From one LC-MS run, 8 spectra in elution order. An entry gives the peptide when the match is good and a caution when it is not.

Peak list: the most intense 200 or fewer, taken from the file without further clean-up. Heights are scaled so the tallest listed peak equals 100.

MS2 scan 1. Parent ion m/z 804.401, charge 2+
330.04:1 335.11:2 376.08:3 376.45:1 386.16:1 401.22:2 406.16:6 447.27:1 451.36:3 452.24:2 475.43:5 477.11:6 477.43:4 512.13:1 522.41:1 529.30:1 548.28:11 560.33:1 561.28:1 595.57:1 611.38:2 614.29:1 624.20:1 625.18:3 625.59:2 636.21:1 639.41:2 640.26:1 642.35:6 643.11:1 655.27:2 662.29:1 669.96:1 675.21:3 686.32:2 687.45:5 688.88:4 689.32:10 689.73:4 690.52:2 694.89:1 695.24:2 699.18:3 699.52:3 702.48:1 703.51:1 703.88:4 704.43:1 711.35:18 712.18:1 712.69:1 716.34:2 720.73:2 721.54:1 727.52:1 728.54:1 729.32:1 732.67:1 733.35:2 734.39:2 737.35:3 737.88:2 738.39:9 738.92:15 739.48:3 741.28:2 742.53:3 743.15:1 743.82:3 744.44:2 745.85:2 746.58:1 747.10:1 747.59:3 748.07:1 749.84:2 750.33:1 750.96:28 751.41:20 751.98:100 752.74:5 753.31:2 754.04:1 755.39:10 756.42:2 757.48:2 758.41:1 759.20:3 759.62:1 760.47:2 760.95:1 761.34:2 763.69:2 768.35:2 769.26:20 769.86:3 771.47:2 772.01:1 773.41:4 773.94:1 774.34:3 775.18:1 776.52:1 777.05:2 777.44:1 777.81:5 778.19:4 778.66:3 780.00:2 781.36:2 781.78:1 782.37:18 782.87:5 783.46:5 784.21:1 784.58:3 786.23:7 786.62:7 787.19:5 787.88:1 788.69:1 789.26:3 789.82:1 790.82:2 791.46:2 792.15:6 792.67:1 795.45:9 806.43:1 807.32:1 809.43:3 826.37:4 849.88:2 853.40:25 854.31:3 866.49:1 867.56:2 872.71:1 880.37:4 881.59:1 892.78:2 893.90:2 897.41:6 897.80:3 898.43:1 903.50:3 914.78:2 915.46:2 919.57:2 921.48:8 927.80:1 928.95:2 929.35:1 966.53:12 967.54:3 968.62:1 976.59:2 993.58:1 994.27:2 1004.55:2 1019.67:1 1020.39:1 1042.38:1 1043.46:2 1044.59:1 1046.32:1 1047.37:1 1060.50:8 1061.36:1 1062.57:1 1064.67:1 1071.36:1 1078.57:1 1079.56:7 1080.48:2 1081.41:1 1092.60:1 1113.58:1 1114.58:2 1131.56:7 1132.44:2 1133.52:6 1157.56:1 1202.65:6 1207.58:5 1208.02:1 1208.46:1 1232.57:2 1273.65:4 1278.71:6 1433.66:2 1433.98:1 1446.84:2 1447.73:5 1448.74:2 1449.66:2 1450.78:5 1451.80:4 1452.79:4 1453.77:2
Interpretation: NSQAQLLAAYAAAC(+57.02)R
Confidence: 0.99
Intensity explained: 29% | From protein: D-inositol 3-phosphate glycosyltransferase (KY5_0165c, A0A291Q0Y9) | Organism: Streptomyces formicae | Measured neutral mass: 1606.787 Da
Peak identities: 335.11 y2, 406.16 y3, 548.28 y5, 642.35 b6, 703.88 y13^2, 711.35 y6, 712.18 y6 iso1, 737.35 b7-18, 738.39 b7-17, 755.39 b7, 756.42 b7 iso1, 782.37 y7, 795.45 parent-18^2, 809.43 b8-17, 826.37 b8, 853.40 y8, 854.31 y8 iso1, 880.37 b9-17, 897.41 b9, 966.53 y9, 967.54 y9 iso1, 1043.46 b10-17, 1044.59 b10-17 iso1, 1060.50 b10, 1061.36 b10 iso1, 1079.56 y10, 1080.48 y10 iso1, 1114.58 b11-17, 1131.56 b11, 1132.44 b11 iso1, 1202.65 b12, 1207.58 y11, 1273.65 b13, 1278.71 y12

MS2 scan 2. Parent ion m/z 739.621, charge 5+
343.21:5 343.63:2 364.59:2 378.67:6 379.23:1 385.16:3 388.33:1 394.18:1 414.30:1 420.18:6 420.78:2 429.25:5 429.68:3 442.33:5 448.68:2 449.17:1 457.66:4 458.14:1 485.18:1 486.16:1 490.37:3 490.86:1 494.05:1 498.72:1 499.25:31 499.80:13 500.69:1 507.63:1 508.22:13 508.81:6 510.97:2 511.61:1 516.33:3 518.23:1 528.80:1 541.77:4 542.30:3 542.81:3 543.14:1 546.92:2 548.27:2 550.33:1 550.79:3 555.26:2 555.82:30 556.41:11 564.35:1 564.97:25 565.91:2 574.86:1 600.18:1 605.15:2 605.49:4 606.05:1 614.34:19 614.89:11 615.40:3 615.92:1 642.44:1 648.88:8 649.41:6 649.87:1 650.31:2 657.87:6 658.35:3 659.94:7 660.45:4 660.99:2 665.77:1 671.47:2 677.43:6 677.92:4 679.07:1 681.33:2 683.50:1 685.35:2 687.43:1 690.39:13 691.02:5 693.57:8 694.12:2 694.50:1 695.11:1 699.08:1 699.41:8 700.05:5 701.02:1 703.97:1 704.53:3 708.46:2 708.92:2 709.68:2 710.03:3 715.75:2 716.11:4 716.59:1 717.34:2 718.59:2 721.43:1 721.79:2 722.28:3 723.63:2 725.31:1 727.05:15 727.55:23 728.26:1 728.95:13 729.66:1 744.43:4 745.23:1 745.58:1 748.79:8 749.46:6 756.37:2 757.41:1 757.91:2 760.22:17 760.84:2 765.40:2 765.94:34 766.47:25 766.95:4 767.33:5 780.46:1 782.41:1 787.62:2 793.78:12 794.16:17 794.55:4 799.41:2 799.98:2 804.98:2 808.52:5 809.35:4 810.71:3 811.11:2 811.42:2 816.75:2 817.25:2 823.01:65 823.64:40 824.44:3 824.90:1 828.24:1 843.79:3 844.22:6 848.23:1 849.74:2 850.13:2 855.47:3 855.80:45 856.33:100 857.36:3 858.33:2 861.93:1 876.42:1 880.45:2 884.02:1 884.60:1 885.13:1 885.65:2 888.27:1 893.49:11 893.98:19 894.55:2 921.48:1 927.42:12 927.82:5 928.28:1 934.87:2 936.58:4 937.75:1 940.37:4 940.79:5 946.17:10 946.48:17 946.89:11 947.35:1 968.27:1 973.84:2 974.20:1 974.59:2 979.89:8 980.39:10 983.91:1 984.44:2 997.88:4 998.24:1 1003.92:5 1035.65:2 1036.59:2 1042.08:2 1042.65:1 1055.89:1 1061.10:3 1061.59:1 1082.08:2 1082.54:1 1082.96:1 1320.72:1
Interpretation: (+304.21)-HAGDATGTIVSTVTK(+304.21)DPDAAK(+304.21)PYVPLR via the M+1 peak
Confidence: 0.99
Intensity explained: 39% | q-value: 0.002 | From protein: Choice-of-anchor A family protein (KY5_0764, A0A291Q2F1) | Organism: Streptomyces formicae | Measured neutral mass: 3693.069 Da (M+1 peak)
Peak identities: 385.16 y3, 442.33 b1, 508.22 b8^2, 542.30 a3, 564.97 b9^2, 614.34 b10^2, 727.55 y6-17 or y14^3, 744.43 y6, 756.37 b5, 760.22 y15^3, 765.94 y11^2, 794.16 y16^3, 823.01 y17^3, 823.64 y12^2, 856.33 y18^3, 893.98 y19^3, 927.42 y20^3, 946.48 y21^3

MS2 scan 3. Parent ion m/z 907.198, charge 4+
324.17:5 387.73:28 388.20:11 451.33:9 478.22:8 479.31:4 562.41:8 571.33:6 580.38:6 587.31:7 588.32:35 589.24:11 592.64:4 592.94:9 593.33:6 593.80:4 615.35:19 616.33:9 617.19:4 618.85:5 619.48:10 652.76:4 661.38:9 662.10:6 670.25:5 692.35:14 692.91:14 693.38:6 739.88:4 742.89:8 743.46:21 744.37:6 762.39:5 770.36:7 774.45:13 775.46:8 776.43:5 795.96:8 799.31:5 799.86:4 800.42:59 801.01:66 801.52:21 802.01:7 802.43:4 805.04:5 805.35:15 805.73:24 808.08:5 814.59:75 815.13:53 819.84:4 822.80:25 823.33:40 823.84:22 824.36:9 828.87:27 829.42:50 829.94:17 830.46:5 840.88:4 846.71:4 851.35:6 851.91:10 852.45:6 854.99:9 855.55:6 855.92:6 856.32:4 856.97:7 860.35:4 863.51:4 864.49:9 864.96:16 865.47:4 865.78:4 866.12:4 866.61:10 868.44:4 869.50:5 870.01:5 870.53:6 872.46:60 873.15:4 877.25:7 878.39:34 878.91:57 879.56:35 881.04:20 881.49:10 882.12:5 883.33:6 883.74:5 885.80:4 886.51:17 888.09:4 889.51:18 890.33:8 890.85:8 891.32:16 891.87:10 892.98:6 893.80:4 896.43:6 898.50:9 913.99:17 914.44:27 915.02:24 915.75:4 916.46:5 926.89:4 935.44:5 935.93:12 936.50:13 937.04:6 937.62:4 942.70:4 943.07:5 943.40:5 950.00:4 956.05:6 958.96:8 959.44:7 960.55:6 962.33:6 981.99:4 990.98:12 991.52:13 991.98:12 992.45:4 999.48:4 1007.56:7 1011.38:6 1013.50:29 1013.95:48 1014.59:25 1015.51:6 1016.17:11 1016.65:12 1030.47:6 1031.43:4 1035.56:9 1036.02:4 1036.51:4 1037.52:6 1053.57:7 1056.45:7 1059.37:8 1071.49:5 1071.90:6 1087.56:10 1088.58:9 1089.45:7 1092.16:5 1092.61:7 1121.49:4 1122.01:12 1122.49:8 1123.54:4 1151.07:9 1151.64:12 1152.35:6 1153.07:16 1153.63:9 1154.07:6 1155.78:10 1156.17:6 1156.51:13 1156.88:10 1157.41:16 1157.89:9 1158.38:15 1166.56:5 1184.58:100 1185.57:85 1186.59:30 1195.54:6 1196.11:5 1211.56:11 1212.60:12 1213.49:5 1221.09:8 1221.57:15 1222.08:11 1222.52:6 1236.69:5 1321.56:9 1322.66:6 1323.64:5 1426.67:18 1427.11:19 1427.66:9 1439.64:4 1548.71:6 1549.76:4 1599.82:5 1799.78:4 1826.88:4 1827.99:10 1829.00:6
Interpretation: (+304.21)-TRPDWYLFTDGVAPGPPEHPGETPDQVGER via the M+1 peak
Confidence: 0.95
Intensity explained: 33% | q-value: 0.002 | From protein: Putative phosphoglycerate mutase family protein (KY5_6590c, A0A291QJ76) | Organism: Streptomyces formicae | Measured neutral mass: 3624.763 Da (M+1 peak)
Peak identities: 387.73 b4^2, 451.33 y8^2, 562.41 b2 or b6^2, 588.32 y5, 589.24 y5 iso1, 592.94 y11^2, 692.35 b8^2, 742.89 b9^2, 774.45 b4, 775.46 b4 iso1, 800.42 y7, 814.59 b19^3, 823.33 y15^2, 829.42 b11^2, 878.91 b12^2, 913.99 b13^2, 935.93 y18^2, 990.98 b15^2, 1013.95 y20^2, 1030.47 y9, 1031.43 y9 iso1, 1087.56 y10, 1088.58 y10 iso1, 1122.01 y22^2, 1151.07 b29^3, 1153.07 b18^2, 1184.58 y11, 1185.57 y11 iso1, 1221.57 b19^2, 1236.69 b7, 1321.56 y12, 1322.66 y12 iso1, 1599.82 b10, 1826.88 b13

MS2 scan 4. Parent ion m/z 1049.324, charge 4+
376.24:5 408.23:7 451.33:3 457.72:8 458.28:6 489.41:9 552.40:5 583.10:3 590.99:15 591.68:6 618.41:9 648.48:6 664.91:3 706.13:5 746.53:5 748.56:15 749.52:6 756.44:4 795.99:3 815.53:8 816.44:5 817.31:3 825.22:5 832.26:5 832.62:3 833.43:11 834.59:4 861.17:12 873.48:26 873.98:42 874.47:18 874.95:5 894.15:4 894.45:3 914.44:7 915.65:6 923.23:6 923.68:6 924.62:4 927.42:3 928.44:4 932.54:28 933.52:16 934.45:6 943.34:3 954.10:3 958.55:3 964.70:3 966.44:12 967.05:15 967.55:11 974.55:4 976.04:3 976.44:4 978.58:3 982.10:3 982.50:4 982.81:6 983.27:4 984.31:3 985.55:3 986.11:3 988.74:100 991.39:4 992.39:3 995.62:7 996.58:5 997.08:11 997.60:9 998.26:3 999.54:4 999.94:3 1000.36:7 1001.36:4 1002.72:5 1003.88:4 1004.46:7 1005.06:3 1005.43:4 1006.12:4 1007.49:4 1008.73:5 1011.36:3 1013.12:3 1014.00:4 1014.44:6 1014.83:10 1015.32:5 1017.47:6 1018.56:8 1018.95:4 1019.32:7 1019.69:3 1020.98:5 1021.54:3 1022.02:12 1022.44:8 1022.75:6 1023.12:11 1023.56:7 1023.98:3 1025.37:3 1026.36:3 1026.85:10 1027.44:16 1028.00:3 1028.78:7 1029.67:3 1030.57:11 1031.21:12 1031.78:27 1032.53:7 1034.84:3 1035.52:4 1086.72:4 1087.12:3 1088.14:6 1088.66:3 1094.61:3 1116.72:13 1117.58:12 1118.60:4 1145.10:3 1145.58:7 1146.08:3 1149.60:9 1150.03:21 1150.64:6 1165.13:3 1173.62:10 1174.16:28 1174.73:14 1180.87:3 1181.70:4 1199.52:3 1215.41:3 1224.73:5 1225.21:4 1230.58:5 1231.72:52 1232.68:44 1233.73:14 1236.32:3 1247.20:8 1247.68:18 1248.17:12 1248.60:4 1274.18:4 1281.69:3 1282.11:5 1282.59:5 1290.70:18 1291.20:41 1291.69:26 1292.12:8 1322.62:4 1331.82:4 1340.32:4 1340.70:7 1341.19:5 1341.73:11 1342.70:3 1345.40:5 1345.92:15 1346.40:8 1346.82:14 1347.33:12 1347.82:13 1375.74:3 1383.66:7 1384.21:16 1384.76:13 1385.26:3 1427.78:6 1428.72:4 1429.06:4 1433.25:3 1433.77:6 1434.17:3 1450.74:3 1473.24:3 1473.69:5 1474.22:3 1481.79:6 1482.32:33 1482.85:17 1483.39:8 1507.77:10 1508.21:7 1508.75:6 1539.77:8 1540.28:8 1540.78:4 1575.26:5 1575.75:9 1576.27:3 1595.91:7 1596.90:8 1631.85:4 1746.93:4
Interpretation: (+304.21)-AIEQSVIADPVSVSFGTQQWPHTDDK(+304.21)PVTK(+304.21) via the M+1 peak
Confidence: 0.85
Next best: (+304.21)-AIEQSVIADPVSVSFGTQQ(+0.98)WPHTDDK(+304.21)PVTK(+304.21), 0.05; (+304.21)-AIEQSVIADPVSVSFGTQ(+0.98)QWPHTDDK(+304.21)PVTK(+304.21), 0.05
The 1 Da shift has two readings: isotope or deamidation.
Intensity explained: 23% | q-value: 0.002 | From protein: Peptidase S8/S53 domain-containing protein (KY5_3092, A0A291Q8I4) | Organism: Streptomyces formicae | Measured neutral mass: 4193.267 Da (M+1 peak)
Peak identities for the first candidate: 376.24 b1, 451.33 y1, 489.41 b2, 552.40 y2, 590.99 y5^2, 618.41 b3, 746.53 b4, 748.56 y4, 749.52 y4 iso1, 833.43 b5, 834.59 b5 iso1, 861.17 y17^3, 873.98 y10^2, 932.54 b6, 933.52 b6 iso1, 1026.85 y22^3, 1030.57 y12^2, 1116.72 b8, 1149.60 b26^3, 1173.62 y15^2, 1180.87 y5, 1231.72 b9, 1232.68 b9 iso1, 1290.70 y17^2, 1341.73 b22^2, 1427.78 b11, 1428.72 b11 iso1, 1539.77 y22^2

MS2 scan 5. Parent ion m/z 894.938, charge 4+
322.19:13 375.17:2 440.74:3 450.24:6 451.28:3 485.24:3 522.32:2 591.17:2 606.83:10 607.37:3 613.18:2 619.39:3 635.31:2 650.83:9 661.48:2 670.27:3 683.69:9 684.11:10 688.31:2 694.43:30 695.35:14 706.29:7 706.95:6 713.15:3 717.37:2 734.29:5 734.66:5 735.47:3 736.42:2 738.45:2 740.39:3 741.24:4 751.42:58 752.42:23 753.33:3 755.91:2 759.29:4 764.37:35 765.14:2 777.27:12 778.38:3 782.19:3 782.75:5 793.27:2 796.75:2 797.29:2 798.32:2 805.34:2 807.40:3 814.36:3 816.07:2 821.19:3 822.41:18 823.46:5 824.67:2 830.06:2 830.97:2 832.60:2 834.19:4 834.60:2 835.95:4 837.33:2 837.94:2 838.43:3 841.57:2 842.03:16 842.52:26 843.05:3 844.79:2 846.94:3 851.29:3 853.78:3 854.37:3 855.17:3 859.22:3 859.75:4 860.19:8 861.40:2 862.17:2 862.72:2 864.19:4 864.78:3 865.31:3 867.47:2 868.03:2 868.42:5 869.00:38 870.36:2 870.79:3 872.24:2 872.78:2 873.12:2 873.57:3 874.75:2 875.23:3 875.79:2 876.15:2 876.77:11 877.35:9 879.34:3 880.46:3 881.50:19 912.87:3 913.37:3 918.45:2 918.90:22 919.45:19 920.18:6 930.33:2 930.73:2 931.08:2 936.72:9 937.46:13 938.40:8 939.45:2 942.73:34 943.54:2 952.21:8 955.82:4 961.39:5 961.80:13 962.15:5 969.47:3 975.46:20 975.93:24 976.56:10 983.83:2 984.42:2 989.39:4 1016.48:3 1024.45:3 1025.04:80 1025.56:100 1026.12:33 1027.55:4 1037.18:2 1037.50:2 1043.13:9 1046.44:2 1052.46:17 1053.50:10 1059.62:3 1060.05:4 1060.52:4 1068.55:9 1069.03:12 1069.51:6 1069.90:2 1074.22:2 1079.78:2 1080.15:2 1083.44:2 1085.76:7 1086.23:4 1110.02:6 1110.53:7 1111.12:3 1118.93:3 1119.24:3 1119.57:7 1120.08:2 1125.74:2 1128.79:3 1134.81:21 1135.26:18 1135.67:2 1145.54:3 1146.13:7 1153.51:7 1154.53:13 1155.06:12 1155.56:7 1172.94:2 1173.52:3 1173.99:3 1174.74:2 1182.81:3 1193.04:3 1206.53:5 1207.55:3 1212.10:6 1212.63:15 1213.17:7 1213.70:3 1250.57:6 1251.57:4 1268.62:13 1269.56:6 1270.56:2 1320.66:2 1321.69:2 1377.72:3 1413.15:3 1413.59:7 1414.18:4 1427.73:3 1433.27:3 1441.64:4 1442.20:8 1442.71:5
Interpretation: (+304.21)-TDITYANEPGAHYVLVSTADTDDAGPFQFR via the M+1 peak
Confidence: 0.99
Intensity explained: 32% | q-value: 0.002 | From protein: CysO-cysteine peptidase (KY5_3053c, A0A291Q8M8) | Organism: Streptomyces formicae | Measured neutral mass: 3575.723 Da (M+1 peak)
Peak identities: 322.19 y2, 450.24 y3, 606.83 b8^2, 694.43 y5, 695.35 y5 iso1, 751.42 y6, 752.42 y6 iso1, 764.37 y14^2, 822.41 y7, 823.46 y7 iso1, 918.90 b14^2, 937.46 y8, 938.40 y8 iso1, 969.47 b6, 975.46 b15^2, 1025.04 b16^2, 1052.46 y9, 1053.50 y9 iso1, 1069.03 b17^2, 1153.51 y10, 1154.53 b19^2, 1212.63 b8, 1268.62 y11, 1269.56 y11 iso1

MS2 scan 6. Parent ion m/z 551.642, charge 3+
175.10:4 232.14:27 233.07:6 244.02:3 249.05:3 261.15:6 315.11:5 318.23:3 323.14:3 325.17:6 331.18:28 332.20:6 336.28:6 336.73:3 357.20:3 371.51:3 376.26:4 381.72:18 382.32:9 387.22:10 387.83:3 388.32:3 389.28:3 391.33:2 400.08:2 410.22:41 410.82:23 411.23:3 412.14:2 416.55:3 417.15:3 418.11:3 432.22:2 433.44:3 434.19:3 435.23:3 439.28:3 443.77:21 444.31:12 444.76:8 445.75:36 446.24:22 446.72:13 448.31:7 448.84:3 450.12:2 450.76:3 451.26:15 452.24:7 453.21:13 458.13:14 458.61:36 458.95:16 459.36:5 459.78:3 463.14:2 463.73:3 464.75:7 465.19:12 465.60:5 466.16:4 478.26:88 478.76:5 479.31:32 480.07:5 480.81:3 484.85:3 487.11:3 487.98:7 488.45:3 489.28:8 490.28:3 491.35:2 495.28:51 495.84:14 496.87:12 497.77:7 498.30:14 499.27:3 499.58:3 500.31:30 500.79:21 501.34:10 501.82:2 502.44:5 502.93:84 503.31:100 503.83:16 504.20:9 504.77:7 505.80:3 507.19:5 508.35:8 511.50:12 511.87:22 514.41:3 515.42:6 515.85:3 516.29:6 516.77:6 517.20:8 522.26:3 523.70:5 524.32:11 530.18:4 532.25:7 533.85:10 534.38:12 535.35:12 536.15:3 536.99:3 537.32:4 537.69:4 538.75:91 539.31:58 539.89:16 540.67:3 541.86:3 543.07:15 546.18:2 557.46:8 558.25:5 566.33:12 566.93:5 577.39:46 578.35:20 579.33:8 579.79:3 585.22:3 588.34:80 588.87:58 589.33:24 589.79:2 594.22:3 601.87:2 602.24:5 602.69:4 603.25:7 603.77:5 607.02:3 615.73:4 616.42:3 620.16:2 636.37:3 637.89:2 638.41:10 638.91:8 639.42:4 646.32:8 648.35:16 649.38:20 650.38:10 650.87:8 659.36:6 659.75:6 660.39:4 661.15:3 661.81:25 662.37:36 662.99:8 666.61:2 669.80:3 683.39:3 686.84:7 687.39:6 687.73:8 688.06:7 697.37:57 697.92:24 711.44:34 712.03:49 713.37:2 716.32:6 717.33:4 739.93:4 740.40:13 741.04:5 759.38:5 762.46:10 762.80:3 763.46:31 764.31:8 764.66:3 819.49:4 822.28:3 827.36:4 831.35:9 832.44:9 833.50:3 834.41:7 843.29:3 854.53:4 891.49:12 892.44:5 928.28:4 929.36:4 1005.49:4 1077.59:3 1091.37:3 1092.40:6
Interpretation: (+304.21)-ALC(+57.02)LGADAVFVGR
Confidence: 0.99
Intensity explained: 32% | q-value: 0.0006 | From protein: L-lactate dehydrogenase (KY5_6713, A0A291QJ43) | Organism: Streptomyces formicae | Measured neutral mass: 1651.904 Da
Peak identities: 175.10 y1, 232.14 y2, 331.18 y3, 376.26 b1, 382.32 y7^2, 445.75 b6^2, 478.26 y4, 489.28 b2, 490.28 b2 iso1, 502.93 y10^2, 538.75 b8^2, 577.39 y5, 578.35 y5 iso1, 588.34 b9^2, 648.35 y6, 649.38 b3, 650.38 b3 iso1, 661.81 b10^2, 711.44 b11^2, 740.40 b12^2, 762.46 b4, 763.46 y7, 764.31 y7 iso1, 819.49 b5, 834.41 y8, 891.49 y9, 892.44 y9 iso1, 1005.49 b7

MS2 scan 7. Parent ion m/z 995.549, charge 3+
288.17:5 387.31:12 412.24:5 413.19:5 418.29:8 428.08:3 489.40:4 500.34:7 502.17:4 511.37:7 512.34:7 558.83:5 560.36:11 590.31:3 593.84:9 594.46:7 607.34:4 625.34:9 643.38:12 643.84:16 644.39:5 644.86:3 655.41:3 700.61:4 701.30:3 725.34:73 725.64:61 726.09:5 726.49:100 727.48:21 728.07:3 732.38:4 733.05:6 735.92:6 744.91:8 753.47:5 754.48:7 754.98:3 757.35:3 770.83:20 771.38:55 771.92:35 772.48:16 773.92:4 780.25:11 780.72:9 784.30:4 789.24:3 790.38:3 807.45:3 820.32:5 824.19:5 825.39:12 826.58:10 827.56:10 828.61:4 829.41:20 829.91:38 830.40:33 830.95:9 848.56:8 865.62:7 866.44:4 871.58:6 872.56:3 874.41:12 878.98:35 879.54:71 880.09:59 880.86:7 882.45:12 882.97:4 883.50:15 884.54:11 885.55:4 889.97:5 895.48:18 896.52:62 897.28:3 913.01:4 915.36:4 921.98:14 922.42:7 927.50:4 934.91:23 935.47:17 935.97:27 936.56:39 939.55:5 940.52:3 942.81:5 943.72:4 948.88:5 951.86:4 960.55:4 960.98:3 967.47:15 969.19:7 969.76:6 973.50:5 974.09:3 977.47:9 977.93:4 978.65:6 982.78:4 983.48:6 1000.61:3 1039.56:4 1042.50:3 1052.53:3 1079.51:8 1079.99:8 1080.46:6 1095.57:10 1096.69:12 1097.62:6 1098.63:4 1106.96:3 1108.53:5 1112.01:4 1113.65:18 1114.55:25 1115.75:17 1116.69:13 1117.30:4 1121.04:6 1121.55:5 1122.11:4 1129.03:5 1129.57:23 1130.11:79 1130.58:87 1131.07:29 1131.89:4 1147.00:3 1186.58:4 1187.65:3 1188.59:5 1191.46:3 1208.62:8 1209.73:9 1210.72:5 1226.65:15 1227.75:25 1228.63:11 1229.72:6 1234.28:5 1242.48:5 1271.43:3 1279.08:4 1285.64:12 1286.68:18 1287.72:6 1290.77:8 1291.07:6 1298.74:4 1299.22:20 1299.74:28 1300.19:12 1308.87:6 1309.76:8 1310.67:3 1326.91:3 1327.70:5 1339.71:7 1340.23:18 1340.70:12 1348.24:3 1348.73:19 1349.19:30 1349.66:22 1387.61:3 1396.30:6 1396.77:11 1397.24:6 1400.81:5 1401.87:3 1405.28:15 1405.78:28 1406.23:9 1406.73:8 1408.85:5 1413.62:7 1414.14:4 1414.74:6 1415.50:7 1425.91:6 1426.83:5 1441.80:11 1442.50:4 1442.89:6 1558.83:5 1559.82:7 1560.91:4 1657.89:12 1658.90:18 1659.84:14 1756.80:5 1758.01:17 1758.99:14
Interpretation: (+304.21)-LAAPTIDEAVDSAVVLDDGTPQLVIR via the M+2 peak
Confidence: 0.80
Next best: (+304.21)-LAAPTIDEAVDSAVVLDDGTPQ(+0.98)LVIR via the M+1 peak, 0.10
The 1 Da shift has two readings: isotope or deamidation.
From protein: Uncharacterized protein (KY5_8006, A0A291QNC9) | Organism: Streptomyces formicae | Measured neutral mass: 2983.625 Da (M+2 peak)
Peak identities for the first candidate: 288.17 y2, 387.31 y3, 418.29 b1, 489.40 b2, 500.34 y4, 560.36 b3, 725.34 y6, 780.25 b13^2, 829.91 b14^2, 871.58 b6, 872.56 b6 iso1, 878.98 b15^2, 883.50 y8, 884.54 y8 iso1, 934.91 y18^2, 935.97 b16^2, 1095.57 y10-18, 1113.65 y10, 1129.57 b20^2, 1186.58 b9, 1187.65 b9 iso1, 1208.62 y11-18, 1209.73 y11-17, 1210.72 y11-17 iso1, 1226.65 y11, 1285.64 b10, 1400.81 b11, 1401.87 b11 iso1, 1558.83 b13, 1657.89 b14

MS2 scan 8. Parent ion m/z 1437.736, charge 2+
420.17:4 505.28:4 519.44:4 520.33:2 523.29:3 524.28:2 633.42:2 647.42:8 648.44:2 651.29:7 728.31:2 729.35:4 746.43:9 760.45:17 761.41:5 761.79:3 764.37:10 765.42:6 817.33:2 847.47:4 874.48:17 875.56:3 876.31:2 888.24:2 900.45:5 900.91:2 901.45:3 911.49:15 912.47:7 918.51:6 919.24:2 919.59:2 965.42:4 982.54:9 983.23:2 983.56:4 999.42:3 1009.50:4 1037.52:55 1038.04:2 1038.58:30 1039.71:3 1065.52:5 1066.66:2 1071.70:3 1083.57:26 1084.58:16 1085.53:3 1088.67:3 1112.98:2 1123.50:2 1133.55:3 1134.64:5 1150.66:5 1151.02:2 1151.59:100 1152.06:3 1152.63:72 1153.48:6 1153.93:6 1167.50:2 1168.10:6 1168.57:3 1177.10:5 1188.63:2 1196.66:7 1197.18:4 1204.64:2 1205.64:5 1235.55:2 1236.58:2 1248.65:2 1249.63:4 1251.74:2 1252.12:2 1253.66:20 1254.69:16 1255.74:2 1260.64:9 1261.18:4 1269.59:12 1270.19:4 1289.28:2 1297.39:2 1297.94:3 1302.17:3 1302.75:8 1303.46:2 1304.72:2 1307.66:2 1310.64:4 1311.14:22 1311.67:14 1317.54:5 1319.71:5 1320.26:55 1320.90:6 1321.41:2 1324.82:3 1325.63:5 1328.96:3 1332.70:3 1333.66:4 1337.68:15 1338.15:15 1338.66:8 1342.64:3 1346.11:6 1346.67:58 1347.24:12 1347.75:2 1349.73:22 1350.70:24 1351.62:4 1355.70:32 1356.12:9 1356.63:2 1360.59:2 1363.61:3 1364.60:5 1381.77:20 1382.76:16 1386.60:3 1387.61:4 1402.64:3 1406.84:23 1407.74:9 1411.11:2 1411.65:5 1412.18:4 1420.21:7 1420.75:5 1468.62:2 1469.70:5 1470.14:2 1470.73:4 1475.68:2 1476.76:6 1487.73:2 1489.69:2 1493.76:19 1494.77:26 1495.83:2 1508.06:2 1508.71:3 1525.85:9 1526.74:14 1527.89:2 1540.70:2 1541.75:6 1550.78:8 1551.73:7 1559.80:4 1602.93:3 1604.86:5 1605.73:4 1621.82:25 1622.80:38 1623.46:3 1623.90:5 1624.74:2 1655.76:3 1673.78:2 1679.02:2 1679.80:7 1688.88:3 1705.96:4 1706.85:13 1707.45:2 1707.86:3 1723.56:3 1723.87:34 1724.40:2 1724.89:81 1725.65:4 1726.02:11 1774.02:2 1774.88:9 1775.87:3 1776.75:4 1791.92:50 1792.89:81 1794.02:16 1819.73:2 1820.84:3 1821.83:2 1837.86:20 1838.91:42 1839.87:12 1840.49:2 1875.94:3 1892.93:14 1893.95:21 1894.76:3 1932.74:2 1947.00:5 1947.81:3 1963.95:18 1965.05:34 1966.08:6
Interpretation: (+304.21)-DVQLNYNPTGSGAGITAFLQGQTAF
Confidence: 0.99
Intensity explained: 40% | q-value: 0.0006 | From protein: Phosphate-binding protein (KY5_3809, A0A291QBG6) | Organism: Streptomyces formicae | Measured neutral mass: 2873.457 Da
Peak identities: 420.17 b1, 505.28 y5-18, 523.29 y5, 647.42 b3, 648.44 b3 iso1, 651.29 y6, 746.43 y7-18, 760.45 b4, 761.41 b4 iso1, 764.37 y7, 765.42 y7 iso1, 874.48 b5, 875.56 b5 iso1, 911.49 y8, 912.47 y8 iso1, 982.54 y9, 1037.52 b6, 1065.52 y10-18, 1066.66 y10-18 iso1, 1083.57 y10, 1084.58 y10 iso1, 1133.55 b7-18, 1134.64 b7-17, 1151.59 b7, 1196.66 y11, 1248.65 b8, 1253.66 y12, 1254.69 y12 iso1, 1307.66 y13-17, 1332.70 b9-17, 1349.73 b9, 1381.77 y14, 1382.76 y14 iso1, 1406.84 b10, 1407.74 b10 iso1, 1475.68 b11-18, 1476.76 b11-17, 1493.76 b11, 1508.71 y16-17, 1525.85 y16, 1550.78 b12, 1551.73 b12 iso1, 1604.86 b13-17, 1605.73 b13-17 iso1, 1621.82 b13, 1705.96 y18-18, 1706.85 y18-17, 1723.87 y18, 1774.88 b15-17, 1775.87 b15-17 iso1, 1791.92 b15, 1820.84 y19-17, 1821.83 y19-17 iso1, 1837.86 y19, 1875.94 b16-17, 1892.93 b16, 1947.00 b17-17, 1947.81 b17-17 iso1, 1963.95 b17

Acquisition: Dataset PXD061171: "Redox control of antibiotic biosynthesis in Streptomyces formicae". Sampled organism(s): Streptomyces formicae. Conditions of this sample: material: whole-cell biomass; medium: SFM agar; time: 5 days growth. Cleavage enzyme: trypsin. The instrument was Orbitrap Eclipse, and the fragmentation method was CID. The fragment scans are low resolution (about ±0.5 m/z).